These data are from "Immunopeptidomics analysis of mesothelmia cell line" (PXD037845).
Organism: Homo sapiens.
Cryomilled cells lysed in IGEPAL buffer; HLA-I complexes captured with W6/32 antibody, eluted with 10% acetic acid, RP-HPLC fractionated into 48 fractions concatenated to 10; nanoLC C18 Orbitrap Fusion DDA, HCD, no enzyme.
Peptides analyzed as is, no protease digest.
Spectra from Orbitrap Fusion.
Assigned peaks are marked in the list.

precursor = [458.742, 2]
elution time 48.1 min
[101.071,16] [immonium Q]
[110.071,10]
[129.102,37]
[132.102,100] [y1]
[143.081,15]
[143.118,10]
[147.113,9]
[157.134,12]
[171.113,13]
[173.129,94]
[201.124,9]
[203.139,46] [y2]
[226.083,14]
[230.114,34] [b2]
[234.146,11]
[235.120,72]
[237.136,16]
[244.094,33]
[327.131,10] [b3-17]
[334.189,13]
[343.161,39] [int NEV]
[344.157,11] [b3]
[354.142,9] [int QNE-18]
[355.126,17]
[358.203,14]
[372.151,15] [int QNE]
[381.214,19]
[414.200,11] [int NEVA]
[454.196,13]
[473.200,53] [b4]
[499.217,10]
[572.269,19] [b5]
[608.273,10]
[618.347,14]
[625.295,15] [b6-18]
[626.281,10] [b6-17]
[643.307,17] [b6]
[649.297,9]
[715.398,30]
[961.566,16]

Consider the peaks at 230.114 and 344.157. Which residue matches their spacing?
The spacing of 114.043 matches asparagine (N), whose residue mass is 114.043.

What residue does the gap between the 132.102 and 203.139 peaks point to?
The gap amounts to 71.037; the matching residue is alanine (A) at residue mass 71.037.

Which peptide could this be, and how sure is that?
TQNEVAAAL
Chance of being right: 98%